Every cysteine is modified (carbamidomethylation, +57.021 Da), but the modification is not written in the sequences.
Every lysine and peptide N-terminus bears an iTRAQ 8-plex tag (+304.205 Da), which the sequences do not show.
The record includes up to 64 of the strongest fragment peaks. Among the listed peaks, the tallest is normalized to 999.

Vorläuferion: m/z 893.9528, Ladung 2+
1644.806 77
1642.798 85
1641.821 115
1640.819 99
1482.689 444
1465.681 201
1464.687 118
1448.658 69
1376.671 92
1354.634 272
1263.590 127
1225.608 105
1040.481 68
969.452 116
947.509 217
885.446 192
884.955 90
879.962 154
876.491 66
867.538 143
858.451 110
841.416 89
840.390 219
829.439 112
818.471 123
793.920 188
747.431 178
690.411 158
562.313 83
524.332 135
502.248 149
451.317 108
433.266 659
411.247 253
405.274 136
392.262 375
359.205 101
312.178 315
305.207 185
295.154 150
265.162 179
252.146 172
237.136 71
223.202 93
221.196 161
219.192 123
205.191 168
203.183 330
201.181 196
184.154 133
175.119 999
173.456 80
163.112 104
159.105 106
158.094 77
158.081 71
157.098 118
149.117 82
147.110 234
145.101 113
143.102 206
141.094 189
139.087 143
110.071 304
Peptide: QEYDEAGPS[Dehydrated]IVHR
ID confidence: strong
Modifications: dehydration on S9
Molecular formula: C71[13C]7H119N22[15N]O25
Calculated monoisotopic mass: 1785.8953 Da
Precursor error: -2.4 ppm
Intensity explained: 46%
Order not shown by the fragments: Y3-D4, P8-S9
Fragment annotation:
1644.806 77 "unassigned"
1642.798 85 "unassigned"
1641.821 115 "unassigned"
1640.819 99 "unassigned"
1482.689 444 "unassigned"
1465.681 201 "unassigned"
1464.687 118 "unassigned"
1448.658 69 "unassigned"
1376.671 92 "b10"
1354.634 272 "y12"
1263.590 127 "b9"
1225.608 105 "y11"
1040.481 68 "b6"
969.452 116 "b5"
947.509 217 "y9"
885.446 192 "precursor-NH3²⁺"
884.955 90 "precursor-H2O²⁺"
879.962 154 "unassigned"
876.491 66 "unassigned"
867.538 143 "unassigned"
858.451 110 "unassigned"
841.416 89 "unassigned"
840.390 219 "b4"
829.439 112 "unassigned"
818.471 123 "y8"
793.920 188 "unassigned"
747.431 178 "y7"
690.411 158 "y6"
562.313 83 "b2"
524.332 135 "y4"
502.248 149 "unassigned"
451.317 108 "unassigned"
433.266 659 "b1"
411.247 253 "y3"
405.274 136 "a1"
392.262 375 "unassigned"
359.205 101 "unassigned"
312.178 315 "y2"
305.207 185 "unassigned"
295.154 150 "y2-NH3"
265.162 179 "unassigned"
252.146 172 "unassigned"
237.136 71 "int(VH)"
223.202 93 "unassigned"
221.196 161 "unassigned"
219.192 123 "unassigned"
205.191 168 "unassigned"
203.183 330 "unassigned"
201.181 196 "unassigned"
184.154 133 "unassigned"
175.119 999 "y1"
173.456 80 "unassigned"
163.112 104 "unassigned"
159.105 106 "unassigned"
158.094 77 "y1-NH3"
158.081 71 "unassigned"
157.098 118 "unassigned"
149.117 82 "unassigned"
147.110 234 "unassigned"
145.101 113 "unassigned"
143.102 206 "unassigned"
141.094 189 "unassigned"
139.087 143 "unassigned"
110.071 304 "immonium H"

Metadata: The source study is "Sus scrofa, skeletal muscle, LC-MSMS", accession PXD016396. Species sampled: Sus scrofa domesticus. Sample conditions: run type: fraction series; strain: Duroc x Landrace x Large White crossbred; material: longissimus dorsi skeletal muscle; multiplexed diets: control (1.31% lysine), lysine deficiency (0.83% lysine), lysine rescue, pooled reference; fraction: 8. Protein cleavage by trypsin. Fragmentation: HCD; instrument: Orbitrap Fusion.